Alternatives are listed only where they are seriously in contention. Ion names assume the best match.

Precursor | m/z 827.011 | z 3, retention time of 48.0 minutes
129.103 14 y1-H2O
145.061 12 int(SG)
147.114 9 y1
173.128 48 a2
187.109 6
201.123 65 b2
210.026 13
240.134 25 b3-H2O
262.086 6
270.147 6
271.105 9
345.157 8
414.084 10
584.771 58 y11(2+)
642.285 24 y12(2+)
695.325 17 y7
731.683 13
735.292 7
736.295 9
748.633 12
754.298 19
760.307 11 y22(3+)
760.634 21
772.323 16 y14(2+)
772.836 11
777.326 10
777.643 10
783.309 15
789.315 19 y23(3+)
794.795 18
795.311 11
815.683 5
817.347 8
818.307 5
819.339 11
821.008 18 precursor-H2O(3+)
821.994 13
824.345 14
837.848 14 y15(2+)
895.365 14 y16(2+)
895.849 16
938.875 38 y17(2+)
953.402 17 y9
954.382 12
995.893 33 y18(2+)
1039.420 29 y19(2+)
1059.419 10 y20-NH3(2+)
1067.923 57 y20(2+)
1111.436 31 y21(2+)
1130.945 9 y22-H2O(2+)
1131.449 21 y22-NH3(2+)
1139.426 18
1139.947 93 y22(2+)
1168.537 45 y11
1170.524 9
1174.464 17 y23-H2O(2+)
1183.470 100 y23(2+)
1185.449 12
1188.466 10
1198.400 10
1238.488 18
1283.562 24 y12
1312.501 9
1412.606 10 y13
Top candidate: ISGSGSNSDMMEN[+0.9840]SKEEGTSSSEK
How sure: 0.99
Modified residues: deamidation on N13 | Molecular formula: C94H155N27O47S2 | Share of listed intensity explained: 70% | Source protein: Transcriptional regulator ATRX (ATRX, P46100)

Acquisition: The material is from Homo sapiens. Recorded for this sample: material: prostate tissue, FFPE radical prostatectomy; extract: whole cell protein extract, FASP digest; method: super-SILAC spike-in, SAX fractionation, Q Exactive. Digestion: trypsin. Fragmentation was done with HCD.